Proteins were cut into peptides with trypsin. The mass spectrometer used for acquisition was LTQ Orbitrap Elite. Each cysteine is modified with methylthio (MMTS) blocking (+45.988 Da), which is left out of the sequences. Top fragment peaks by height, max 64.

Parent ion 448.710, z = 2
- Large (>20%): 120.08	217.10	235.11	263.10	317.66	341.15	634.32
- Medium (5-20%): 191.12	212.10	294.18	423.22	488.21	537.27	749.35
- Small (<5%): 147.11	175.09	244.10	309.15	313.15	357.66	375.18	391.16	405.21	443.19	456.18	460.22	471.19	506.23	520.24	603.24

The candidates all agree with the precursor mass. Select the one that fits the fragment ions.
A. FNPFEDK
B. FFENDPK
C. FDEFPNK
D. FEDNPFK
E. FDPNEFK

Option E: FDPNEFK. The b and y ion matches total 3 for A, 3 for B, 6 for C, 5 for D and 10 for E.

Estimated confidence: secure, 99%
Fragment annotation:
immonium F 120.08
y1 147.11
internal PN 212.10
a2 235.11
b2 263.10
y2 294.18
y5-NH3(2+) 309.15
y5(2+) 317.66
internal PNE 341.15
y6(2+) 375.18
internal NEF 391.16
y3-H2O 405.21
y3 423.22
internal PNEF 488.21
y4-NH3 520.24
y4 537.27
b5 603.24
y5 634.32
y6 749.35